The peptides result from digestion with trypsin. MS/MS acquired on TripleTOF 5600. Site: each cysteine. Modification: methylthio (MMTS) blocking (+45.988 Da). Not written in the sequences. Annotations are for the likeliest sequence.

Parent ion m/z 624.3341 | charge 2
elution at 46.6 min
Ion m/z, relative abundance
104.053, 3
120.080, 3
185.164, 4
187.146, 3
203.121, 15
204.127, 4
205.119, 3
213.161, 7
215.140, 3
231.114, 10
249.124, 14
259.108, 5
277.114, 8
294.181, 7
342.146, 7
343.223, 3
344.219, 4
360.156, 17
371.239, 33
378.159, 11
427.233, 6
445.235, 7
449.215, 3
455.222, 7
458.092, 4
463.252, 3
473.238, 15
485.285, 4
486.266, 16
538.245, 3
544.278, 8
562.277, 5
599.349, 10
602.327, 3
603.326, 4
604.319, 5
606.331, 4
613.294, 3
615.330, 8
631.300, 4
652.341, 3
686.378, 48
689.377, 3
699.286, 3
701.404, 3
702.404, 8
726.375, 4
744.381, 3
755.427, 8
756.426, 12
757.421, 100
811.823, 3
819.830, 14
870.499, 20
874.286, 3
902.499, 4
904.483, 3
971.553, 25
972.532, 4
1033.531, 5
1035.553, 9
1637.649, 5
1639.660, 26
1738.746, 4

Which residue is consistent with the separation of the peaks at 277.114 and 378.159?
Observed 101.045, residue mass 101.048, matched to threonine (T).

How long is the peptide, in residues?
It contains 11 residues.

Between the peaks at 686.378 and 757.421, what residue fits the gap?
Gap: 71.043 | Match: alanine (A) | Residue mass: 71.037

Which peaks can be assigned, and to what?
371.239 y3 +PVR, 486.266 y4 +D, 599.349 y5 +L, 686.378 y6 +S, 757.421 y7 +A, 870.499 y8 +I, 971.553 y9 +T, 277.114 b2 +EF, 378.159 b3 +T, 562.277 b5 +IA, 427.233 y8-NH3++, 259.108 b2-H2O, 360.156 b3-H2O, 473.238 b4-H2O, 544.278 b5-H2O, 631.300 b6-H2O, 744.381 b7-H2O, 249.124 a2, 615.330 prec-H2O++, 187.146 int. TI-CO, 215.140 int. TI, 120.080 imm. F

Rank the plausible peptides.
EFTIASLDPVR
How sure: secure, 99%

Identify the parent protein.
Nucleolar RNA-binding protein, putative (Tb08.12O16.320, Q57YF6), residues 50 to 60.